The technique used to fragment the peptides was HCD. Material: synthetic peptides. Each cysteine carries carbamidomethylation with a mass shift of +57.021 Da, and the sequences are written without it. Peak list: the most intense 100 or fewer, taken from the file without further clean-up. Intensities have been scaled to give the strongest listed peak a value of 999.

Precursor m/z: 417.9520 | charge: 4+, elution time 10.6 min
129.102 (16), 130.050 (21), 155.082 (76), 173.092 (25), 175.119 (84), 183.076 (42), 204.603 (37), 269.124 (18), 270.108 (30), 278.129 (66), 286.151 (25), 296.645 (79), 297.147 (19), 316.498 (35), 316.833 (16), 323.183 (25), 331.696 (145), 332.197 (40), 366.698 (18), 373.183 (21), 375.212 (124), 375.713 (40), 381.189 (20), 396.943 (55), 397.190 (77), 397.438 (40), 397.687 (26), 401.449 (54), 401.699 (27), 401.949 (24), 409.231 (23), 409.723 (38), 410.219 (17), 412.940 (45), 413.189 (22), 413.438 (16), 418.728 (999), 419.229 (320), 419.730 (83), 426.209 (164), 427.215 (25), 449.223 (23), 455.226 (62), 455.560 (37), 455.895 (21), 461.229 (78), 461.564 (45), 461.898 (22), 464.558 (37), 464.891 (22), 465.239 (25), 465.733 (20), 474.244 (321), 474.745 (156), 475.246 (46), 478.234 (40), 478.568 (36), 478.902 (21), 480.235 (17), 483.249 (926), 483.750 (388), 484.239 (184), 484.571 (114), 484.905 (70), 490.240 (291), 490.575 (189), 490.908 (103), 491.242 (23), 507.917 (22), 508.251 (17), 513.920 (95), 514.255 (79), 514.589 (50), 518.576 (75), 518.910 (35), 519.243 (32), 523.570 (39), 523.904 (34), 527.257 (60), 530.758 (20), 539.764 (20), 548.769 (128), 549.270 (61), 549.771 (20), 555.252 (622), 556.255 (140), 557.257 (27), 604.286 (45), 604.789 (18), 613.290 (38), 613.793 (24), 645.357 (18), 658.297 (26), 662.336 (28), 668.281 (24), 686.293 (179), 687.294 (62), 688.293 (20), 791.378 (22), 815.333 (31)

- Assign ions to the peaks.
  175.119 (y1 +R); 409.231 (y3 +PH); 331.696 (y5++ +PR); 375.212 (y6++ +S); 483.249 (y8++ +ES); 548.769 (y9++ +M); 613.290 (y10++ +E); 461.229 (y11+++ +R); 490.240 (y12+++ +S); 513.920 (y13+++ +A); 645.357 (y5-NH3); 323.183 (y5-NH3++); 366.698 (y6-NH3++); 409.723 (y7-H2O++); 410.219 (y7-NH3++); 474.244 (y8-H2O++); 539.764 (y9-H2O++); 604.286 (y10-H2O++); 183.076 (b2-H2O); 270.108 (b3-H2O); 426.209 (b4-H2O); 555.252 (b5-H2O); 278.129 (b5-H2O++); 686.293 (b6-H2O); 815.333 (b7-H2O); 173.092 (a2); 286.151 (int(RE)); 373.183 (int(SRE)); 332.197 (y5++ isotope); 375.713 (y6++ isotope); 427.215 (b4-H2O isotope); 461.564 (y11+++ isotope); 461.898 (y11+++ 2nd isotope); 474.745 (y8-H2O++ isotope); 475.246 (y8-H2O++ 2nd isotope); 483.750 (y8++ isotope); 490.575 (y12+++ isotope); 490.908 (y12+++ 2nd isotope); 491.242 (y12+++ 3rd isotope); 514.255 (y13+++ isotope); 514.589 (y13+++ 2nd isotope); 549.270 (y9++ isotope); 549.771 (y9++ 2nd isotope); 556.255 (b5-H2O isotope); 557.257 (b5-H2O 2nd isotope); 604.789 (y10-H2O++ isotope); 613.793 (y10++ isotope); 687.294 (b6-H2O isotope); 688.293 (b6-H2O 2nd isotope)

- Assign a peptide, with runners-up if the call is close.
  - EASREMESSPRPHR - 99%

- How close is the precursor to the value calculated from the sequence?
  Calculation gives m/z 417.9522, hence an error of -0.5 ppm.

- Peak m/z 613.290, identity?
  Identity of m/z 613.290: y10++ - the last 10 residues (EMESSPRPHR), charge 2+.